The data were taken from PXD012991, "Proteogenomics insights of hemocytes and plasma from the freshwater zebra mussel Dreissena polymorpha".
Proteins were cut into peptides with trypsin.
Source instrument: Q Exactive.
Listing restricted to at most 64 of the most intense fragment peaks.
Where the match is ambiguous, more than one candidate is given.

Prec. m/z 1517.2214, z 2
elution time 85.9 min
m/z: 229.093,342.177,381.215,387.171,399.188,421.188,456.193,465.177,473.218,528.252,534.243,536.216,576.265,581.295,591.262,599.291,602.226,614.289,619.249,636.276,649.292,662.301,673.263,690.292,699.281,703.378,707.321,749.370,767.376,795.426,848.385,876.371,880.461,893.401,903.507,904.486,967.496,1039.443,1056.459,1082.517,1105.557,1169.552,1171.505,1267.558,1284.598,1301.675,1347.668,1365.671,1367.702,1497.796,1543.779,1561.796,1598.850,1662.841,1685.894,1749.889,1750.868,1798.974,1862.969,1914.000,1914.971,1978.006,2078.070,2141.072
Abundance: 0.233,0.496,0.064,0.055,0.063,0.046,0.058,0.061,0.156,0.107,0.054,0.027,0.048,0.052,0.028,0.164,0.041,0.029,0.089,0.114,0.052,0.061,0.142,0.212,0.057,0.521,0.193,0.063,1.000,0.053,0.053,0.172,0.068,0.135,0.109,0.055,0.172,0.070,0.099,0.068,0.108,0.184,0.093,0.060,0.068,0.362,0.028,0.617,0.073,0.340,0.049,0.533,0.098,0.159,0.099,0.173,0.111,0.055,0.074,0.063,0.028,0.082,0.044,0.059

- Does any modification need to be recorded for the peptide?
  Reportable modification: yes; oxidation on M24.

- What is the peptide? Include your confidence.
    NNLMYAWYDLSTPVPVSDSLPAAM[Oxidation]FSK, 0.99

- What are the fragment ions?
  229.09,b2
342.18,b3
381.22,y3
387.17,internal-PAAM[Oxidation]
399.19,internal-PVSD
421.19,internal-YAW
456.19,b4-NH3
465.18,internal-WYD
473.22,b4
528.25,y4
534.24,internal-PAAM[Oxidation]F
536.22,internal-AWYD
599.29,y5
619.25,b5-NH3
636.28,b5
690.29,b6-NH3
703.38,y7-CH4SO
707.32,b6
749.37,y7-H2O
767.38,y7
876.37,b7-NH3
880.46,y8
893.40,b7
967.50,y9
1039.44,b8-NH3
1056.46,b8
1082.52,y10
1105.56,y11-CH4SO
1169.55,y11
1171.51,b9
1267.56,b10-NH3
1301.68,y13-CH4SO
1347.67,y13-H2O
1365.67,y13
1497.80,y15-CH4SO
1543.78,y15-H2O
1561.80,y15
1598.85,y16-CH4SO
1662.84,y16
1749.89,y17
1862.97,y18
1914.00,y19-CH4SO
1978.01,y19
2141.07,y20